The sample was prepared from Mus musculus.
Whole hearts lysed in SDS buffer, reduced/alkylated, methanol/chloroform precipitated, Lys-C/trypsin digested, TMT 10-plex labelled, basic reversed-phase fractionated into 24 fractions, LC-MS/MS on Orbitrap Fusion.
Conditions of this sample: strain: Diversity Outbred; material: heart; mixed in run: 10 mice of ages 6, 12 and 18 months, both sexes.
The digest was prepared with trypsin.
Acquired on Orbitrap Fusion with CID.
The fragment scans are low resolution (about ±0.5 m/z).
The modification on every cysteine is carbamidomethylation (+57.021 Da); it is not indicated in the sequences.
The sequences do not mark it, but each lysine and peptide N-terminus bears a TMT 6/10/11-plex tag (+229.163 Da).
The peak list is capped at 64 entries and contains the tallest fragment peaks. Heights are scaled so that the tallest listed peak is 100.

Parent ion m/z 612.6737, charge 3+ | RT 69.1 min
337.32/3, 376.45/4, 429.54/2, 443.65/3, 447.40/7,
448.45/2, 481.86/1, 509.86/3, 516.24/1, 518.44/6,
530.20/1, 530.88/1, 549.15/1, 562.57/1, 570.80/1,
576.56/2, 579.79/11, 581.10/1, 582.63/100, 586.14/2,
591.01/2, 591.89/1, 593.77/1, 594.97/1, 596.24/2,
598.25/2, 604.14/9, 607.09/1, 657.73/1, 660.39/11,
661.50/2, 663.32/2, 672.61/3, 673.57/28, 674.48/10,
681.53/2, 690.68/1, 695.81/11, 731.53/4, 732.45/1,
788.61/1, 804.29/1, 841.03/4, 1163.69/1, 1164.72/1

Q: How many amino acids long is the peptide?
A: Peptide length = 11 residues.

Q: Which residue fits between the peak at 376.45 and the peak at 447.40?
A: Measured gap 70.95 versus residue mass 71.04: a match to alanine (A).

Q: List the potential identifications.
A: RIWAEYDPEAK (0.99)

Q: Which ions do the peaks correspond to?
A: y4(2+) at 337.32 | y1 at 376.45 | b5(2+) at 443.65 | y2 at 447.40 | y2 13C at 448.45 | b7(2+) at 582.63 | y9-18(2+) at 660.39 | y4 at 673.57 | y4 13C at 674.48 | b9(2+) at 695.81

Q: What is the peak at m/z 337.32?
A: You are looking at y4(2+) at m/z 337.32, which corresponds to the last 4 residues (PEAK), charge 2+.

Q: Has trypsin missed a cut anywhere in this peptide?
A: Missed cleavages: 1; C-terminal to R1.

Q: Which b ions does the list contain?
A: b5, b7 and b9.